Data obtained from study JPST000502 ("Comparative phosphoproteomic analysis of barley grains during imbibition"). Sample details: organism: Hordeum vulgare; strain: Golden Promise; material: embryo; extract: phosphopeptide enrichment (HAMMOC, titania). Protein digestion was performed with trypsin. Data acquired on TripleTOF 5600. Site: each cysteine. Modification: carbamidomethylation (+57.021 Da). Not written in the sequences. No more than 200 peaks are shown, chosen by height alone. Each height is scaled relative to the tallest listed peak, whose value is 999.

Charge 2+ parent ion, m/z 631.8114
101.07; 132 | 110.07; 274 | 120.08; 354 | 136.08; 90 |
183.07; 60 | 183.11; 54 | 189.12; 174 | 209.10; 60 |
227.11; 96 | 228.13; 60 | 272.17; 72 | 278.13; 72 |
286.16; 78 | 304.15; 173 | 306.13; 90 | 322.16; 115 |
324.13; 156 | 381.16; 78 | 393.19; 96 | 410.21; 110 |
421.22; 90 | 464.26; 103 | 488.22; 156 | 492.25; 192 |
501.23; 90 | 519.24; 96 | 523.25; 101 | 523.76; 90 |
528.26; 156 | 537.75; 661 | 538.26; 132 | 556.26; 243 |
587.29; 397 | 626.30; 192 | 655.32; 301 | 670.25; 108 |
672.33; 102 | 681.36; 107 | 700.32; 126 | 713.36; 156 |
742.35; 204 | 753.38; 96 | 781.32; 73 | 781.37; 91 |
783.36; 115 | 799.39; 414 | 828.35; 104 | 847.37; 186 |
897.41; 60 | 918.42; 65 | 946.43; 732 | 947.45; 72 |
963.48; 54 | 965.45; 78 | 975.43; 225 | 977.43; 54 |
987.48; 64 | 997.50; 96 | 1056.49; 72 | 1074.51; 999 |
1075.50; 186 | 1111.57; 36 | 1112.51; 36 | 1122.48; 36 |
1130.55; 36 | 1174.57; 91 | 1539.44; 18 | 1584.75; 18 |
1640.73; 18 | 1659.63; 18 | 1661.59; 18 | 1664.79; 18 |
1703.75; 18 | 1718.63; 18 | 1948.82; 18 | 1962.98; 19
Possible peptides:
1. VPSHAYSGFQVA (near certain)
PTMs: none
Error: -0.7 ppm
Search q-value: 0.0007
Peptide ends: one end was not made by the enzyme
Stretches of unproven order: V1-H4
Assignments:
ion	m/z
y2	189.12
b4	421.22
b5	492.25
b6	655.32
b7	742.35
b8	799.39
b9	946.43
b10	1074.51
b10++	537.75
b11++	587.29
b8-H2O	781.37
b10-H2O	1056.49
a5	464.26
internal HA	209.10
internal QV	228.13
internal PSHA	393.19
internal PSHAY	556.26
imm(H)	110.07
imm(F)	120.08
imm(Y)	136.08